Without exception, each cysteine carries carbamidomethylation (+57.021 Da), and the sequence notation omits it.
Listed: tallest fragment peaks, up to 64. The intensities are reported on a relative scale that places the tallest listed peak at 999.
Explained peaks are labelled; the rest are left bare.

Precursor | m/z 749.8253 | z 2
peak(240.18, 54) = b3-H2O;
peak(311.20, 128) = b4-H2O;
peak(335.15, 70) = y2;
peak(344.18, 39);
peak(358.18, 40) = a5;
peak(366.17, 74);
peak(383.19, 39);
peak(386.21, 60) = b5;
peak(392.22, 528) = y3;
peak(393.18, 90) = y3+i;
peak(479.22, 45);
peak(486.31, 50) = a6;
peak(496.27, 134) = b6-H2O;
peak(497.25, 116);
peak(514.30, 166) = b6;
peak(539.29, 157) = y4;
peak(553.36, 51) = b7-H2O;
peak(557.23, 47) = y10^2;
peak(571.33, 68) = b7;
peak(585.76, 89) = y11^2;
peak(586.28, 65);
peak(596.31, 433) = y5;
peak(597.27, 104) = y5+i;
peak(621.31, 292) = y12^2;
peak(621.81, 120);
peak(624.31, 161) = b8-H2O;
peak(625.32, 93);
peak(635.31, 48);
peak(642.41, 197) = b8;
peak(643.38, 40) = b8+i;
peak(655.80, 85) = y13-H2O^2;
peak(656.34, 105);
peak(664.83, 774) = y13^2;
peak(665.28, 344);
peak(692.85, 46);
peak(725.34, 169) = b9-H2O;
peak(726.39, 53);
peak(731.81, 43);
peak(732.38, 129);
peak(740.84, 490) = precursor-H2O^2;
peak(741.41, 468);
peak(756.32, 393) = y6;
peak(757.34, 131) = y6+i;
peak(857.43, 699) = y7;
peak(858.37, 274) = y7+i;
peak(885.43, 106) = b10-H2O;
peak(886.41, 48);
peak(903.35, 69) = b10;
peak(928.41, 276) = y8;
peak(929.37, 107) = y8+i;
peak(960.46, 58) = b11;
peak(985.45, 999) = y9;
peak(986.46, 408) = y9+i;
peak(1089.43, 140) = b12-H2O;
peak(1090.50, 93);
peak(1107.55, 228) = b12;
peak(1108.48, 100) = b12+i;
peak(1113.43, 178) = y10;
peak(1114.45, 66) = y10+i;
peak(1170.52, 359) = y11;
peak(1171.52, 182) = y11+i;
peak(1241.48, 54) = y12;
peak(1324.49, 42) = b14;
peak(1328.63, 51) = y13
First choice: GISAGQGATCGFGCR (0.99)
Molecular formula: C59H95N21O21S2
Calculated monoisotopic mass: 1497.6453 Da
Intensity explained: 83%
Bonds covered: 13 of 14
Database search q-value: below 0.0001
Order taken from the database: G1-I2

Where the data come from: The sample was sourced from Prymnesium parvum. Digested with trypsin. Instrument = Orbitrap Fusion; fragmentation = CID. MS2 resolution: low (0.5 m/z tolerance).